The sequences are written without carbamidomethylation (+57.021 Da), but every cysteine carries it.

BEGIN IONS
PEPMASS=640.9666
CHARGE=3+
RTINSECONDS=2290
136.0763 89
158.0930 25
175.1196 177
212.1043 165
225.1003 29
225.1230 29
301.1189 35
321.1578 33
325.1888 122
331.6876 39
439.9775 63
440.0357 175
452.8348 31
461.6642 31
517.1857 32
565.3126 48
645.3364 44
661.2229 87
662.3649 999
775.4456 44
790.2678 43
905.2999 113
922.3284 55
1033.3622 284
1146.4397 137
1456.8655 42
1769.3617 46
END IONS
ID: SGM[+15.9949]SH[+15.9949]EEDQLIPNLYR - moderate
Neutral mass: 1919.878 Da
Fragment assignments:
mz,ion
136.0763,imm(Y)
158.0930,y1-NH3+
175.1196,y1+
212.1043,internal-PN
321.1578,y2-NH3+
325.1888,internal-IPN
331.6876,y5++
517.1857,b9++
565.3126,y4+
645.3364,y5-NH3+
661.2229,b6+
662.3649,y5+
775.4456,y6+
790.2678,b7+
905.2999,b8+
1033.3622,b9+
1146.4397,b10+

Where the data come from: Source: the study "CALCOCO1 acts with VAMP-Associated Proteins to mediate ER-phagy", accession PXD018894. Species of origin: Homo sapiens. Experimental condition: strain: Flp-In T-REx HEK293; material: cell lysate; genotype: stable expression of EGFP-CALCOCO1; treatment: bait: EGFP-CALCOCO1; extract: GFP immunoprecipitate. Cleaved with trypsin. Mass spectrometer Q Exactive, fragmentation HCD.